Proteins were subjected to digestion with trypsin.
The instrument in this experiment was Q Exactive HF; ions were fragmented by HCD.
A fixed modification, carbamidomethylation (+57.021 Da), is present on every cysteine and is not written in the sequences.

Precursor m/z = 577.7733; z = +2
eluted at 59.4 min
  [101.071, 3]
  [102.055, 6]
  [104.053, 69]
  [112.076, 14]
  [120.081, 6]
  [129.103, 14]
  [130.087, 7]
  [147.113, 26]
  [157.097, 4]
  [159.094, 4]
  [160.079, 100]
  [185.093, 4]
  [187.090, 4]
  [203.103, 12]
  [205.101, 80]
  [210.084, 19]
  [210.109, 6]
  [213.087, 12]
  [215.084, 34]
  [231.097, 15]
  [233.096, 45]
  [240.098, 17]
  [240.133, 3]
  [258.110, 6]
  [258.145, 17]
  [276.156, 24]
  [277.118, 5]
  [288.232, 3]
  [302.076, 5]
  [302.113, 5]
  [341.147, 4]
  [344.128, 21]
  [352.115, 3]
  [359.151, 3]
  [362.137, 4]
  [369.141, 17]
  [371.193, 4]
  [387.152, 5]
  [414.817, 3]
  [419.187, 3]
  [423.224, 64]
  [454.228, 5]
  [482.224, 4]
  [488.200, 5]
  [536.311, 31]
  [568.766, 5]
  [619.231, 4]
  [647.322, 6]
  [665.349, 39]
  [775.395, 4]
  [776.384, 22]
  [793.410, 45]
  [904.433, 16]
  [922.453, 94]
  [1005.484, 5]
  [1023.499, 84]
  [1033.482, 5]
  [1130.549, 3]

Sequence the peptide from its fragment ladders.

From precursor m/z 577.7733 and charge 2+, the neutral mass comes to 1153.532 Da.

y fragments, read from the C-terminus, starting with one water and one proton (19.018):
y1 147.113: +128.095 = K
y2 276.156: +129.043 = E
y3 423.224: +147.068 = F
y4 536.311: +113.087 = L/I
y5 665.349: +129.038 = E
y6 793.410: +128.061 = Q
y7 922.453: +129.043 = E
y8 1023.499: +101.046 = T
From the end of the y ladder to the whole peptide (MH+): 131.04 = M

b series, N-terminal end first, starting from the mass of a proton (1.007):
b2 233.096: +232.089 = possibly M + T (order not shown)
b3 362.137: +129.041 = E

The spectrum matches MTEQEIFEK, whose calculated mass is 1153.533 Da. Caveat: nothing in these steps tells L from I.

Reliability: high
Interpreted peaks:
m/z 101.071: immonium Q
m/z 102.055: immonium E
m/z 104.053: immonium M
m/z 120.081: immonium F
m/z 129.103: y1-H2O
m/z 130.087: y1-NH3
m/z 147.113: y1
m/z 203.103: int. TE-CO
m/z 205.101: a2
m/z 213.087: int. TE-H2O
m/z 215.084: b2-H2O
m/z 231.097: int. TE
m/z 233.096: b2
m/z 240.098: int. EQ-H2O
m/z 258.110: int. EQ
m/z 258.145: y2-H2O
m/z 276.156: y2
m/z 277.118: int. FE
m/z 344.128: b3-H2O
m/z 362.137: b3
m/z 369.141: int. EQE-H2O
m/z 371.193: int. QEI
m/z 387.152: int. EQE
m/z 423.224: y3
m/z 488.200: int. TEQE
m/z 536.311: y4
m/z 568.766: parent-H2O 2+
m/z 665.349: y5
m/z 775.395: y6-H2O
m/z 776.384: y6-NH3
m/z 793.410: y6
m/z 904.433: y7-H2O
m/z 922.453: y7
m/z 1005.484: y8-H2O
m/z 1023.499: y8